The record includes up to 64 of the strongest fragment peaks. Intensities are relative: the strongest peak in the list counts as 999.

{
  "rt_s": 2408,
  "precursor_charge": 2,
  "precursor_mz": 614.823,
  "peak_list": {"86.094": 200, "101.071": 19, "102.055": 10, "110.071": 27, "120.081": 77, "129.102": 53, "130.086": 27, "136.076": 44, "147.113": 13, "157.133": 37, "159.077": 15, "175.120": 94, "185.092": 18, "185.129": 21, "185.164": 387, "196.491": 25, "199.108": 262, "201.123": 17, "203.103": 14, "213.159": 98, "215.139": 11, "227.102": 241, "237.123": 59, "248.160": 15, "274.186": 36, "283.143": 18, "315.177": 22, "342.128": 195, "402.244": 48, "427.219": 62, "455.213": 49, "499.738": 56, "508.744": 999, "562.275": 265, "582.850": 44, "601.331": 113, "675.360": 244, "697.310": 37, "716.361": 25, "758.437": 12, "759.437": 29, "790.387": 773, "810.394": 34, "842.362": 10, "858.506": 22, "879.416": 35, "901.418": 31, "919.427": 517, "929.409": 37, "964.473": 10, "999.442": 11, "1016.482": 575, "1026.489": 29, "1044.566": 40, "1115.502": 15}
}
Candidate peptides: {"LVPEDIC(+57.02)QVR": "99%"}
Modifications: carbamidomethylation on C7 | Molecular formula: C52H89N15O17S | Theoretical neutral mass: 1227.6282 Da | Cleavages seen: 8 of 9 | Peptide ends: one end was not made by the enzyme
Fragment annotation:
Imm-L/I 86.094
Imm-Q 101.071
Imm-E 102.055
y1 175.120
a2 185.164
internal PE-CO 199.108
b2 213.159
internal PE 227.102
y2 274.186
internal PED 342.128
y3 402.244
internal PEDI 455.213
y8-H2O 2+ 499.738
y8 2+ 508.744
y4 562.275
y5 675.360
y6 790.387
y7-H2O 901.418
y7 919.427
y8 1016.482

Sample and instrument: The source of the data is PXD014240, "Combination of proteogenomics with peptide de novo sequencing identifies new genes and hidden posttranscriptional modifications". Sample: Sordaria macrospora. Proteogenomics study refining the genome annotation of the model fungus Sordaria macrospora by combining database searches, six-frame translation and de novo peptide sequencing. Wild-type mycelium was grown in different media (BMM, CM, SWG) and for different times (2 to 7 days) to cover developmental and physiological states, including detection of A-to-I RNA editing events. Sample conditions: strain: R19027 (wild type); genotype: wild type; genome: PRJNA391581; material: mycelium; time: 7 days; medium: BMM liquid medium; method: trypsin digestion, pH 8. The protease here was trypsin.